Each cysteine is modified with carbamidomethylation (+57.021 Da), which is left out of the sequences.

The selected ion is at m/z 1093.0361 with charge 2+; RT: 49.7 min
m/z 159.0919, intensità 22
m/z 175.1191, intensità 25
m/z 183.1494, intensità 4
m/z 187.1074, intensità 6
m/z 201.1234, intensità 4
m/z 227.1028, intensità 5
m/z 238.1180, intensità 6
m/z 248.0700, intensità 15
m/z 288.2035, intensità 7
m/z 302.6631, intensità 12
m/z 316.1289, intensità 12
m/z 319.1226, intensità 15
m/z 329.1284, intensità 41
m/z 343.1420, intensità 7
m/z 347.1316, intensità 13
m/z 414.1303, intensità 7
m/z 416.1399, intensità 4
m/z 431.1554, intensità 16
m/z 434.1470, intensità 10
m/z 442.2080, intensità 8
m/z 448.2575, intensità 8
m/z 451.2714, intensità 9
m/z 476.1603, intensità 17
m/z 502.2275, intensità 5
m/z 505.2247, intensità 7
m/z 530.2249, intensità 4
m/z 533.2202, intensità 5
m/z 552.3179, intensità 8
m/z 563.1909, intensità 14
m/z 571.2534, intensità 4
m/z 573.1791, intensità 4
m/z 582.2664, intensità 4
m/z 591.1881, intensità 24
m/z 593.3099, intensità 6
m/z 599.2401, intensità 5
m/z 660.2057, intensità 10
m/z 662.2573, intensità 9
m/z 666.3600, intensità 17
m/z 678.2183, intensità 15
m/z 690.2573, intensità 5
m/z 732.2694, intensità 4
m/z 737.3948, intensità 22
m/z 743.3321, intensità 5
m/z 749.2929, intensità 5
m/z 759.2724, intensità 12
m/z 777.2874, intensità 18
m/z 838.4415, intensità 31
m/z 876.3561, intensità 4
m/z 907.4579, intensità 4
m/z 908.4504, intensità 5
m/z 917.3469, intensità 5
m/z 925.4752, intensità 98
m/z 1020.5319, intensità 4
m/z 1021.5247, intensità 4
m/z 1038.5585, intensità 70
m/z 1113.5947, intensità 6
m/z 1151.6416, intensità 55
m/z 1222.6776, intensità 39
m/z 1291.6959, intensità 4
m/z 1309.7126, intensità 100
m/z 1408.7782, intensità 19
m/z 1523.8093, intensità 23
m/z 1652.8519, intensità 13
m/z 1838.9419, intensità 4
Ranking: {"VSCWEDVSALLSTANTYLR": "99%"}
Modifications: only the fixed ones
Error: +2.5 ppm
Share of listed intensity explained: 83%
Cleavages seen: 17 of 18
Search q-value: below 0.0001
Protein: Carboxymethylenebutenolidase homolog (EmuJ_000517350, A0A068XZM5)
Location: 118-136
Organism: Echinococcus multilocularis
Order taken from the database: V1-S2
Peak assignments:
- 1309.7126: y12
- 925.4752: y8
- 1038.5585: y9
- 1151.6416: y10
- 329.1284: b3-18
- 1222.6776: y11
- 838.4415: y7
- 175.1191: y1
- 591.1881: int(CWED)
- 1523.8093: y14
- 737.3948: y6
- 159.0919: W immonium
- 1408.7782: y13
- 777.2874: b6
- 666.3600: y5
- 476.1603: int(CWE)
- 431.1554: int(WED)
- 248.0700: int(SC)
- 563.1909: int(SCWE)
- 1652.8519: y15
- 316.1289: int(WE)
- 759.2724: b6-18
- 434.1470: int(SCW)
- 451.2714: y3
- 662.2573: b5
- 552.3179: y4
- 288.2035: y2
- 505.2247: a4
- 187.1074: b2
- 749.2929: a6
- 533.2202: b4
- 908.4504: y8-17
- 1021.5247: y9-17
- 201.1234: int(LS)
- 907.4579: y8-18
- 876.3561: b7
- 1291.6959: y12-18
- 1838.9419: y16
- 416.1399: int(SCW-18)
- 530.2249: int(WEDV)

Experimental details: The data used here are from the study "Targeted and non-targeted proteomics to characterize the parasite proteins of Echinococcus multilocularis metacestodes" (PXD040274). The analysed material came from Echinococcus multilocularis. Digestion was done with trypsin. Spectra were acquired by HCD fragmentation.